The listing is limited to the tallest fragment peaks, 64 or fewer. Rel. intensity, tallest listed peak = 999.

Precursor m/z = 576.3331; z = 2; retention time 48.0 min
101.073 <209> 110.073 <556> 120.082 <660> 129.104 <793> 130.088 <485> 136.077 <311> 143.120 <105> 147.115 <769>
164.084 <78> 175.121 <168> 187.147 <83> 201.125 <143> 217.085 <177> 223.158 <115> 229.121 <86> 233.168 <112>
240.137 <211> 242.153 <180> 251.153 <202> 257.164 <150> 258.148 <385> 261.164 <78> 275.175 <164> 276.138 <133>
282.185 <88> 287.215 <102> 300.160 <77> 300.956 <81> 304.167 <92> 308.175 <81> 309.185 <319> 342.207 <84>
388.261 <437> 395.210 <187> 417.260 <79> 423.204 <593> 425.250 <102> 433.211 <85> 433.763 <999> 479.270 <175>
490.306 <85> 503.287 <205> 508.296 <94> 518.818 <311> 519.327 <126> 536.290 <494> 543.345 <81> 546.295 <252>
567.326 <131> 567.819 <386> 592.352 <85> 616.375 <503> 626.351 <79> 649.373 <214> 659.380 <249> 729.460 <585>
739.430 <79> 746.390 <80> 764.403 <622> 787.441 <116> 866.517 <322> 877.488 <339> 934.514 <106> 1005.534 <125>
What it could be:
* N[Deamidated]GIHIIDLQK 99%
Modifications: deamidation on N1 | Elemental formula: C51H86N14O16 | Calculated mass: 1150.6346 Da | Backbone bonds with an ion: 9 of 9 | Neutral mass: 1150.652 Da | Residues the ladder does not order: none
Ions assigned: 101.073 (imm Q), 110.073 (imm H), 129.104 (y1-H2O), 130.088 (y1-NH3), 147.115 (y1), 201.125 (internal ID-CO), 223.158 (internal IH-CO), 229.121 (internal ID), 242.153 (internal LQ), 251.153 (internal IH), 257.164 (y2-H2O), 258.148 (a3), 275.175 (y2), 308.175 (internal GIH), 342.207 (internal IID), 388.261 (y3), 395.210 (a4), 423.204 (b4), 425.250 (y7-NH3 2+), 433.763 (y7 2+), 479.270 (internal HIID), 490.306 (y8 2+), 503.287 (y4), 508.296 (a5), 518.818 (y9 2+), 536.290 (b5), 567.326 (precursor-H2O 2+), 567.819 (precursor-NH3 2+), 616.375 (y5), 649.373 (b6), 729.460 (y6), 746.390 (b7-H2O), 764.403 (b7), 866.517 (y7), 877.488 (b8)

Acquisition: The sample: material: bacterial cells; medium: meat simulation medium; time: exponential growth phase. Digestion of the proteins employed trypsin. Fragmentation: HCD; instrument: Q Exactive HF-X.